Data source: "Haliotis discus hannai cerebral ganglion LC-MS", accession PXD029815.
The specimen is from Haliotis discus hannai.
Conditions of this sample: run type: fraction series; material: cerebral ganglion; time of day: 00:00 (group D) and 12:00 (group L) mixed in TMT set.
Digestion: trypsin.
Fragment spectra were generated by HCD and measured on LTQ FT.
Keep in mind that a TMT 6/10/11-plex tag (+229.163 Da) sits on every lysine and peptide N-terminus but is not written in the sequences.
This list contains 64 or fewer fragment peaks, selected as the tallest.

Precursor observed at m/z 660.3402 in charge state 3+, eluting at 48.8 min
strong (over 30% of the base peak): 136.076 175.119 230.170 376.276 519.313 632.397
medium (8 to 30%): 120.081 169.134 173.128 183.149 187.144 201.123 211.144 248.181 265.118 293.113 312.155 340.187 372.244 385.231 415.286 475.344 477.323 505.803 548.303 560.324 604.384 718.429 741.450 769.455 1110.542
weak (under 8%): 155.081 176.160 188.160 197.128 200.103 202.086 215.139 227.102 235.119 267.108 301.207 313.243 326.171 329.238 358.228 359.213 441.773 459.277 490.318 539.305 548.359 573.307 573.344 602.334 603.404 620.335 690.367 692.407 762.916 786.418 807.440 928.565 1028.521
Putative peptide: AAFLHIQNDGTYESIA, very strong, 99%
Modified residues: only the fixed ones | Formula: C86[13C]4H136N21[15N]O28 | Calculated monoisotopic mass: 1977.9999 Da | Error: -0.6 ppm | Share of listed intensity explained: 39% | Bond coverage: 8 of 15 | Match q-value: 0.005 | Observed mass: 1977.999 Da | Order taken from the database: N8-D9, G10-A16
Annotation:
* 120.081 = imm. F
* 136.076 = imm. Y
* 230.170 = cleaved tag
* 301.207 = b1
* 372.244 = b2
* 385.231 = b5++
* 441.773 = b6++
* 505.803 = b7++
* 519.313 = b3
* 620.335 = b9++
* 632.397 = b4
* 690.367 = b11-H2O++
* 769.455 = b5